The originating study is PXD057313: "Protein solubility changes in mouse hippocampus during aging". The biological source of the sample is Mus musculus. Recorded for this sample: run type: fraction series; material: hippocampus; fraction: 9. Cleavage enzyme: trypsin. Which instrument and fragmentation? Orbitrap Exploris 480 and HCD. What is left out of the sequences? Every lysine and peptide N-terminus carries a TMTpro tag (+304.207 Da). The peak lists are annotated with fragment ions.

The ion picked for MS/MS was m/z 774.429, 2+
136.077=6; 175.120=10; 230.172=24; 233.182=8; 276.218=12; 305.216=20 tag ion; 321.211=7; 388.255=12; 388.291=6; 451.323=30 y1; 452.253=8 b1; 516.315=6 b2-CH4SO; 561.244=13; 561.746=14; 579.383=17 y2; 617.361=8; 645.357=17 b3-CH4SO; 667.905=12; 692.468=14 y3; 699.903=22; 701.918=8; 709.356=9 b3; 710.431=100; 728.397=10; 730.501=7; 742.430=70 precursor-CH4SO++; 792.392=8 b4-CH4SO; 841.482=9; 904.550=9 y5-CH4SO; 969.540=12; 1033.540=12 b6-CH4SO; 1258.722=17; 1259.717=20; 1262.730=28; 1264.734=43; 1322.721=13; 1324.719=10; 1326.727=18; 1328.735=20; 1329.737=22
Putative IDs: {"M[Oxidation]QEM[Oxidation]LQK": "90%"}
Modifications: oxidation on M1 and oxidation on M4; Monoisotopic mass: 1546.8344 Da; Explained intensity: 31%; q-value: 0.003; Source protein: Septin-5 (Septin5, Q9Z2Q6); Position in protein: 355-361; Residues whose order the peaks leave open: Q2-E3